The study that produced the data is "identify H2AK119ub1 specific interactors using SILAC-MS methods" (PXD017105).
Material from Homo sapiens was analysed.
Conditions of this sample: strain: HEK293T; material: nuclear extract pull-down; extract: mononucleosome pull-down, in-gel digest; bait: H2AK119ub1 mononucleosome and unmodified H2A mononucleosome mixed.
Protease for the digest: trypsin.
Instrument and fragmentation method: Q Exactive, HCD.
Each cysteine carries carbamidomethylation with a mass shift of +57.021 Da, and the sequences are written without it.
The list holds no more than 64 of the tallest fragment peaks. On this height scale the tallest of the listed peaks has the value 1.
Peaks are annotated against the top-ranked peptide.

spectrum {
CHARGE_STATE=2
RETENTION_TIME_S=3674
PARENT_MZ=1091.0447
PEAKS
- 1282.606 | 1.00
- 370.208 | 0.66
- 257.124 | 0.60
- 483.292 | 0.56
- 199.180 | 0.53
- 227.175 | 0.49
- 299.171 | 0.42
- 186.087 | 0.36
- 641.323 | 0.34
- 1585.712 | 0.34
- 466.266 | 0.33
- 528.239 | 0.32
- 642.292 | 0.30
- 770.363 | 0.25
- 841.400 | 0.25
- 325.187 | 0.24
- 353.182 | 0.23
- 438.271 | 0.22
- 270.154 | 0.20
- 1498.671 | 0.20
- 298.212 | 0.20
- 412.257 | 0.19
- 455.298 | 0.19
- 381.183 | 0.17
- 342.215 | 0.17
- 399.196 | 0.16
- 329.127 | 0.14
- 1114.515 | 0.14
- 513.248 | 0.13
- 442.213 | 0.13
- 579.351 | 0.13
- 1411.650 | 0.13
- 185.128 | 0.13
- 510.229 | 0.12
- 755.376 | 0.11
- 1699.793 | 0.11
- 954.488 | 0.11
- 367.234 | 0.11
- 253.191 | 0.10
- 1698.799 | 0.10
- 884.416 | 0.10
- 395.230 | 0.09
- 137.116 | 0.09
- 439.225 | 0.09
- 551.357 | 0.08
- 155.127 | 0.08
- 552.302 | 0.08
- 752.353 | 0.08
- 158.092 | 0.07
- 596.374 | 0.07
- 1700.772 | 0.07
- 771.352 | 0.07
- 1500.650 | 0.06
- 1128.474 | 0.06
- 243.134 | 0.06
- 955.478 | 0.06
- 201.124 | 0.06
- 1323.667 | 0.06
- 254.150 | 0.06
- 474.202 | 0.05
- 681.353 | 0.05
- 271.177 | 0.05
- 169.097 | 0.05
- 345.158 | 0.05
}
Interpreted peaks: 155.127: y1 +K(+8.01) | 270.154: y2 +D | 399.196: y3 +E | 528.239: y4 +E | 641.323: y5 +I | 770.363: y6 +E | 841.400: y7 +A | 954.488: y8 +L | 1114.515: y9 +C | 1282.606: y11 +PA | 1411.650: y12 +E | 1498.671: y13 +S | 1585.712: y14 +S | 1698.799: y15 +L | 227.175: b2 +II | 298.212: b3 +A | 412.257: b4 +N | 483.292: b5 +A | 596.374: b6 +L | 137.116: y1-H2O | 381.183: y3-H2O | 510.229: y4-H2O | 752.353: y6-H2O | 395.230: b4-NH3 | 466.266: b5-NH3 | 579.351: b6-NH3 | 1323.667: b13-NH3 | 199.180: a2 | 455.298: a5 | 158.092: AN-CO internal | 169.097: PA internal | 185.128: IA internal | 186.087: AN internal | 201.124: LS internal | 243.134: EI internal | 257.124: ANA internal | 299.171: IAN internal | 329.127: PAC internal | 345.158: ACL internal | 370.208: IANA internal | 442.213: PACL internal | 474.202: CLAE internal | 513.248: PACLA internal | 642.292: PACLAE internal | 1699.793: y15+i
Top candidate: IIANALSSEPACLAEIEEDK(+8.01) (very strong, 99%)
PTMs: a heavy SILAC label on K20
Monoisotopic mass: 2180.0762 Da
Error: -0.6 ppm
Share of listed intensity explained: 84%
Source protein: DNA-dependent protein kinase catalytic subunit (PRKDC, P78527)
Species: Homo sapiens
Residues the ladder does not order: P10-A11